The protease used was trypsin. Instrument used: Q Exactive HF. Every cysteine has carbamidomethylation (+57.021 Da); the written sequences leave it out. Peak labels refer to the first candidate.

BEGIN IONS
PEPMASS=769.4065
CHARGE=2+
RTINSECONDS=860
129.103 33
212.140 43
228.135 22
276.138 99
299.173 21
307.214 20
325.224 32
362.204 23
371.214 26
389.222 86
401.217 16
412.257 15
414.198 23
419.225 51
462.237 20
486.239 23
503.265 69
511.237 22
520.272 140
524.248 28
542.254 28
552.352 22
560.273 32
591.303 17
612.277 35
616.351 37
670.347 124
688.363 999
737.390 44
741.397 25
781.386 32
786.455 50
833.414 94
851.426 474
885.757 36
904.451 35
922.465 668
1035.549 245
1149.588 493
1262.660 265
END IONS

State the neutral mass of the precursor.
It is 1536.798 Da, since (m/z − 1.00728) × 2 gives that value.

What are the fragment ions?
{"y3": 362.20, "y4": 419.23, "y5": 520.27, "y7": 688.36, "y8": 851.43, "y9": 922.47, "y10": 1035.55, "y11": 1149.59, "b2": 276.14, "b3": 389.22, "b4": 503.27, "b5": 616.35, "y1-H2O": 129.10, "y4-H2O": 401.22, "y9-H2O": 904.45, "b2-CH4SO": 212.14, "b3-CH4SO": 325.22, "b3-H2O": 371.21, "b4-NH3": 486.24, "b5-CH4SO": 552.35, "b7-CH4SO": 786.46, "LN internal": 228.14, "NIA internal": 299.17, "LNIA internal": 412.26, "PATGS internal": 414.20, "NIAY internal": 462.24, "PATGSQ internal": 542.25}

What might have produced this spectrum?
M(ox)KLNIAYPATGSQK, secure

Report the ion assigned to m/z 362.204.
At m/z 362.204: y3, corresponding to the last 3 residues (SQK), charge 1+.

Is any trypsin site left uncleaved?
The count is 1, after K2.